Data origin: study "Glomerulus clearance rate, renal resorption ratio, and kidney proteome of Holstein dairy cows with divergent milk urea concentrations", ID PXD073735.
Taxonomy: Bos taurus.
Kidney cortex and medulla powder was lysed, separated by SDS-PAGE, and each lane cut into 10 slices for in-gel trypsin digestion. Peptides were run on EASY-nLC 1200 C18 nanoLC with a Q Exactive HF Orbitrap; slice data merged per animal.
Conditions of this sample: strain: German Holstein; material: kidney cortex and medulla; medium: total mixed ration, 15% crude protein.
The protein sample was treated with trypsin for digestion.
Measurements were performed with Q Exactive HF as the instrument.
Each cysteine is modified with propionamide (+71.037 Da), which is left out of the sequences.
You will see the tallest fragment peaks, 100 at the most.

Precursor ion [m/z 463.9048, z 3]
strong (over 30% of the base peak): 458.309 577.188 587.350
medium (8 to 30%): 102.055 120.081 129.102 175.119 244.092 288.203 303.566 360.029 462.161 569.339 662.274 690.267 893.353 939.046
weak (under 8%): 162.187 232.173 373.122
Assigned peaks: 102.055 -> immonium E; 175.119 -> y1; 244.092 -> b2; 288.203 -> y2; 458.309 -> y4; 462.161 -> b3; 569.339 -> y5-H2O; 577.188 -> b4; 587.350 -> y5; 662.274 -> a5; 690.267 -> b5
First choice: DQW[Dioxidation]DIIEGLIR
Certainty: probable, 90%
Other candidates: none in contention
PTMs: dioxidation on W3 | Molecular formula: C61H96N16O21 | Error: -0.7 ppm | Matched intensity: 78% | Backbone bonds with an ion: 8 of 10 | Protein: 2,4-dienoyl-CoA reductase [(3E)-enoyl-CoA-producing], mitochondrial (DECR1, A0A3Q1LNW7) | Location: 314-324 | Observed mass: 1388.693 Da | Residues the ladder does not order: D1-Q2, G8-L9